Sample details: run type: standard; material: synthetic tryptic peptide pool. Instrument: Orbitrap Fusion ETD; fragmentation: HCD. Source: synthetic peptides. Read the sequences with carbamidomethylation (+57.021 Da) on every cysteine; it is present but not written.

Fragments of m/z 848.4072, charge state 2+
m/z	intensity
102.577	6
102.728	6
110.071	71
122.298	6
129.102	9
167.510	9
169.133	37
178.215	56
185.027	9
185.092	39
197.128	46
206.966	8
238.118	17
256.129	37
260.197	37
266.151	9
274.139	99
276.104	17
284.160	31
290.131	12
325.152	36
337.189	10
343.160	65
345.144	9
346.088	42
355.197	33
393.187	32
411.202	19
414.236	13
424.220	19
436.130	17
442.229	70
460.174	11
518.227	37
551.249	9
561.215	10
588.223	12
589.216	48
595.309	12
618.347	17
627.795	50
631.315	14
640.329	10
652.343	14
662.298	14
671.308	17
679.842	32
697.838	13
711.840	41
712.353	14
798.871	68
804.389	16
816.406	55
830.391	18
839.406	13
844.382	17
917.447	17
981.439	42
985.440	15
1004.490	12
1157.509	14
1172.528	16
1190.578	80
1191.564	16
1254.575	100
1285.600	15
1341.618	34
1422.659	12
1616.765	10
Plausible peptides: {"VPSASPTADM[+15.9949]AGALHPSA": "99%"}
PTMs: oxidation on M10
Matched intensity: 67%
Bonds covered: 13 of 17
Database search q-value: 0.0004
Measured neutral mass: 1694.800 Da
Specificity: one end was not made by the enzyme
Order taken from the database: D9-A11, P16-A18
Interpreted peaks:
ion	m/z
y13	1254.575
y3	274.139
y13-64	1190.578
H immonium	110.071
b5	442.229
y17^2	798.871
internal-PSAS	343.160
prec-64^2	816.406
y13^2	627.795
b2	197.128
b15^2	711.840
internal-PS	185.092
y3-18	256.129
a2	169.133
y14	1341.618
b4	355.197
y4-18	393.187
b3	284.160
y4	411.202
b5-18	424.220
y14^2	671.308
internal-M[+15.9949]AG	276.104
y13-64 13C	1191.564
b13	1172.528
b14	1285.600
y10	985.440
y12	1157.509
y14-18^2	662.298
b15^2 13C	712.353
y7	652.343
prec-18^2	839.406
a5	414.236
b15	1422.659
y6	595.309
b7	640.329
b4-18	337.189
b3-18	266.151